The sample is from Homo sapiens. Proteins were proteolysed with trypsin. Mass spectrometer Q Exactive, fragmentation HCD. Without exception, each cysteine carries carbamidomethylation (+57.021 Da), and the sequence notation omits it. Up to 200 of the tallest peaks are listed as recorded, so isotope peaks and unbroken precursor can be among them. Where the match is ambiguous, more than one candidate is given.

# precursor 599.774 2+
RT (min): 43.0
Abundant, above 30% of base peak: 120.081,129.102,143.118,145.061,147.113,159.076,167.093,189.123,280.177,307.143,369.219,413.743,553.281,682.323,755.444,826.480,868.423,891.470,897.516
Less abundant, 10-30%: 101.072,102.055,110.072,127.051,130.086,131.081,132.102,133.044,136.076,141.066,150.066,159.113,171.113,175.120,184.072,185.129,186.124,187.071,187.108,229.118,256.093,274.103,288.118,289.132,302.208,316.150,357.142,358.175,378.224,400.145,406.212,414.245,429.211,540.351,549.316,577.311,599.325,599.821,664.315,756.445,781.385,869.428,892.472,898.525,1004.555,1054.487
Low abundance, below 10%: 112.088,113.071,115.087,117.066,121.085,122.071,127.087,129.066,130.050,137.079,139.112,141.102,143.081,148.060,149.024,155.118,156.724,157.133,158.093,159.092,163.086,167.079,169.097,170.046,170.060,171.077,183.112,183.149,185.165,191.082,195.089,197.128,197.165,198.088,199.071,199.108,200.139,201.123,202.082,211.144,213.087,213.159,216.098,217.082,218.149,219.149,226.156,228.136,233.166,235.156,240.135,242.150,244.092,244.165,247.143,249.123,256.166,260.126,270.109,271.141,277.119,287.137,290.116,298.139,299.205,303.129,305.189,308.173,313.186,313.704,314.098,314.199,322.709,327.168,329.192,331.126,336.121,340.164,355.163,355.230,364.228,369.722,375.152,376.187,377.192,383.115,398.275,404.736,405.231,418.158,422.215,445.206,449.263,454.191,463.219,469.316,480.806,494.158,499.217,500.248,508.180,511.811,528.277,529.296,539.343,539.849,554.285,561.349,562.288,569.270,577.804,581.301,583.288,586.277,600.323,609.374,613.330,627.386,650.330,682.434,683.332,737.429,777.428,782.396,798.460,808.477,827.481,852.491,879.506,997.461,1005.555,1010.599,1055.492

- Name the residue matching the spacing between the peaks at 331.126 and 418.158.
  The residue matching the gap of 87.032 is serine (S), residue mass 87.032.

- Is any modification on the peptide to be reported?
  Yes. Present: carbamylation on the N-terminus.

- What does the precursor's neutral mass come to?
  1197.533 Da, obtained as 2 × (m/z − 1.00728).

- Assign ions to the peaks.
  147.113 y1, 307.143 y2, 406.212 y3, 553.281 y4, 682.323 y5, 781.385 y6, 868.423 y7, 997.461 y8, 1054.487 y9, 145.061 b1, 202.082 b2, 331.126 b3, 418.158 b4, 129.102 y1-H2O, 130.086 y1-NH3, 289.132 y2-H2O, 290.116 y2-NH3, 664.315 y5-H2O, 184.072 b2-H2O, 400.145 b4-H2O, 499.217 b5-H2O, 117.066 a1, 303.129 a3, 256.093 internal-GES-H2O, 274.103 internal-GES, 298.139 internal-ESV-H2O, 316.150 internal-ESV, 358.175 internal-VEF-H2O, 376.187 internal-VEF, 463.219 internal-SVEF, 102.055 Imm-E, 120.081 Imm-F, 133.044 Imm-C(cam), 121.085 Imm-F isotope, 377.192 internal-VEF isotope, 554.285 y4 isotope, 683.332 y5 isotope, 869.428 y7 isotope, 1055.492 y9 isotope

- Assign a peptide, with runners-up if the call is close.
  [Carbamyl]-TGESVEFVCK
Assignment confidence: probable
Close rivals: none

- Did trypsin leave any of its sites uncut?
  None present.